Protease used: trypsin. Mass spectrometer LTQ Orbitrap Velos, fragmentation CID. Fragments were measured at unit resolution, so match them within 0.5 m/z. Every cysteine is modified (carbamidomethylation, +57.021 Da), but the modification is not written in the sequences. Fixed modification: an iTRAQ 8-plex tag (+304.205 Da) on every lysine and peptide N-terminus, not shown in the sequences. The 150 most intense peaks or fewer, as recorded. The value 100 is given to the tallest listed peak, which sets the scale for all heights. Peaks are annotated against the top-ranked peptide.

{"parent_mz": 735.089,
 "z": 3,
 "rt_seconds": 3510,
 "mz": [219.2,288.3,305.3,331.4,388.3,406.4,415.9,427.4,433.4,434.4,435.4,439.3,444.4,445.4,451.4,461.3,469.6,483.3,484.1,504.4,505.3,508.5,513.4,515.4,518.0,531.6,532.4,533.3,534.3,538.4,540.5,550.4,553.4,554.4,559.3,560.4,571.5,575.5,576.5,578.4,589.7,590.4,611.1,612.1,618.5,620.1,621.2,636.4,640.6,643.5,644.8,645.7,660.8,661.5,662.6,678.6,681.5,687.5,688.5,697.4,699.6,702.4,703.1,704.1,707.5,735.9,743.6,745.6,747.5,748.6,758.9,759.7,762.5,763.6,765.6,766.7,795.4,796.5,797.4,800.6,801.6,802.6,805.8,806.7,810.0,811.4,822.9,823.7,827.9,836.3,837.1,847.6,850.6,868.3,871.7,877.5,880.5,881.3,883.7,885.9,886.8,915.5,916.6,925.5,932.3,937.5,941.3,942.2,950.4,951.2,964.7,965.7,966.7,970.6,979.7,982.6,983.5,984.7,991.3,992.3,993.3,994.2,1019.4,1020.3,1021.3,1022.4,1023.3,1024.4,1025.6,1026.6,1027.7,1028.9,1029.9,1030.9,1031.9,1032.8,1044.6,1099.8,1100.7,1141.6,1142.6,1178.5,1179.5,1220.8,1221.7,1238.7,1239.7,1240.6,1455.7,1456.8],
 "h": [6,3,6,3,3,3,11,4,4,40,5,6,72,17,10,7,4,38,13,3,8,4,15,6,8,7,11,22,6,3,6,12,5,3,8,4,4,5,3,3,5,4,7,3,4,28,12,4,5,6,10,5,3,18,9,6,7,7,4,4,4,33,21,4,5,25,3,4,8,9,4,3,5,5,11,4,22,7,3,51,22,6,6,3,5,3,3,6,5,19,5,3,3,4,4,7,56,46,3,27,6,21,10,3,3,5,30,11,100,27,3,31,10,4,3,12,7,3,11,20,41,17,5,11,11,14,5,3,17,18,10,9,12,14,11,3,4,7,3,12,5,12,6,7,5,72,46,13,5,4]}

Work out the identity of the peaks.
y4: 444.4
y6 +QD: 687.5
y7 +L: 800.6
y8 +D: 915.5
y9 +E: 1044.6
y10 +P: 1141.6
y11 +P: 1238.7
y11++: 620.1
y12++ +K: 836.3
y13++ +V: 885.9
b1 +E: 434.4
b2 +V: 533.3
b3++ +K: 483.3
b7++: 702.4
b10++ +LQD: 880.5
y4-NH3: 427.4
y9-H2O: 1026.6
b2-H2O: 515.4
a2: 505.3
b3 or b12++: 965.7
b1 M+1: 435.4
y4 M+1: 445.4
b2 M+1: 534.3
y6 M+1: 688.5
y7 M+1: 801.6
y8 M+1: 916.6
y9-H2O M+1: 1027.7
y10 M+1: 1142.6
y11 M+1: 1239.7

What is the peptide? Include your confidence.
EVKPPEDLQDLGVR (0.99)

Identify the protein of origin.
ATP-binding cassette sub-family C member 8 (Abcc8, Q09429, Rattus norvegicus), residues 203 to 216.